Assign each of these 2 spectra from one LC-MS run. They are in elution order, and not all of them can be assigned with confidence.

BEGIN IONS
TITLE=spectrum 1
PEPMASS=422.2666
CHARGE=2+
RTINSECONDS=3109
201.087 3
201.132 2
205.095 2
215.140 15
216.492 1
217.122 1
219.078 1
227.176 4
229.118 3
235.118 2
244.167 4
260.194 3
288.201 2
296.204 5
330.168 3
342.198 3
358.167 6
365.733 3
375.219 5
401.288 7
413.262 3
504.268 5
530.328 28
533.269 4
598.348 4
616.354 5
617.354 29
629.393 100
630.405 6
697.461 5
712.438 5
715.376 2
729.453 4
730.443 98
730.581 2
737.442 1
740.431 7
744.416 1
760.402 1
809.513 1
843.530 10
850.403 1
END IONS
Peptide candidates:
#1 ITVELLR (confidence 85%)
Modified residues: none
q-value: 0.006
Peak assignments: 215.140 = b2; 227.176 = LL internal; 229.118 = VE internal; 288.201 = y2; 330.168 = TVE internal; 365.733 = y6(2+); 401.288 = y3; 413.262 = parent-18(2+); 530.328 = y4; 629.393 = y5; 712.438 = y6-18; 730.443 = y6; 843.530 = parent

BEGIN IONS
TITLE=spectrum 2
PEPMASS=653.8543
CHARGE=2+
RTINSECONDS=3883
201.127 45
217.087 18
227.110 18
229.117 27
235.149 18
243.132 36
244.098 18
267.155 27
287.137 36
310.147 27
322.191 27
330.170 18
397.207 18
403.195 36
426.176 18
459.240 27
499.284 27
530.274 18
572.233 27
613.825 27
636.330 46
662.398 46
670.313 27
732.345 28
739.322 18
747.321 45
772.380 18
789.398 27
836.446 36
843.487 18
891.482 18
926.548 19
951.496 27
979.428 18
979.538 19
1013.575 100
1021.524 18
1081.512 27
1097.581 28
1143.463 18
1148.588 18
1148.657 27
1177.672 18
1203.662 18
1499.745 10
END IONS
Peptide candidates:
#1 ELLDTVNTVFR (confidence 50%)
Peak assignments: 243.132 = b2; 322.191 = y2; 836.446 = y7; 951.496 = y8; 1177.672 = y10

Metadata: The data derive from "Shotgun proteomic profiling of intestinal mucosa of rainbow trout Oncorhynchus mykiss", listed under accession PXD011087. The sample was taken from Oncorhynchus mykiss. Rainbow trout were bath-exposed to Yersinia ruckeri biotype 1 (CSF007-82) or biotype 2 (A7959-11), or mock-exposed to sterile broth, and the posterior intestinal mucosa was sampled to profile proteome changes. Pools of three fish form three biological replicates per group; these runs are the information-dependent acquisition runs at 3 days post exposure. Conditions of this sample: material: posterior intestinal mucosa; treatment: Yersinia ruckeri biotype 2 (A7959-11) bath exposure; time: 3 days post exposure; extract: FASP tryptic digest. Digestion protease: trypsin. MS used: TripleTOF 5600.